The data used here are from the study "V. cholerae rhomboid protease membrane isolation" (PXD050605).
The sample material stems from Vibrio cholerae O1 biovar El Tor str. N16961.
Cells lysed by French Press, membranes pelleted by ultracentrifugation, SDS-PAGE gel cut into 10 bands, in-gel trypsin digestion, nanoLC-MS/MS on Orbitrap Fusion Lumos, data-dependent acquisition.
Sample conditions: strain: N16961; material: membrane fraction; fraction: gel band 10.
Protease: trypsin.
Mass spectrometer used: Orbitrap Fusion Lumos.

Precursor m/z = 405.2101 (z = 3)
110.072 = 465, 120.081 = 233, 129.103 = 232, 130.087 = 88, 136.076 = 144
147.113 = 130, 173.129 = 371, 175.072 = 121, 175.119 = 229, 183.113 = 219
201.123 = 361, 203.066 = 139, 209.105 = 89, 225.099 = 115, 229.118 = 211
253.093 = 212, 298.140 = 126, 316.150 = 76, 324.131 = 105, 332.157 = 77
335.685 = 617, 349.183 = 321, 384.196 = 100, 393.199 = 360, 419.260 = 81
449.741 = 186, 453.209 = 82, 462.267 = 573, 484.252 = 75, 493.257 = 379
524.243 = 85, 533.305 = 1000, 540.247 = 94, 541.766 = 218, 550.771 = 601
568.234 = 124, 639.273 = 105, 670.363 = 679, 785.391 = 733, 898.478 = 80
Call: IDSIDHAISSR
ID confidence: high
PTMs: none
Chemical formula: C50H84N16O19
Calculated mass: 1212.6099 Da
Error: -1.1 ppm
Share of listed intensity explained: 81%
Measured neutral mass: 1212.608 Da
Annotated peaks: 175.119 -> y1, 349.183 -> y3, 462.267 -> y4, 533.305 -> y5, 670.363 -> y6, 335.685 -> y6++, 785.391 -> y7, 393.199 -> y7++, 898.478 -> y8, 449.741 -> y8++, 493.257 -> y9++, 550.771 -> y10++, 229.118 -> b2, 316.150 -> b3, 332.157 -> y3-NH3, 384.196 -> y7-H2O++, 484.252 -> y9-H2O++, 541.766 -> y10-H2O++, 298.140 -> b3-H2O, 201.123 -> a2, 175.072 -> internal SS, 203.066 -> internal DS, 209.105 -> internal HA, 225.099 -> internal DH-CO, 253.093 -> internal DH, 324.131 -> internal DHA, 453.209 -> internal SIDH, 110.072 -> immonium H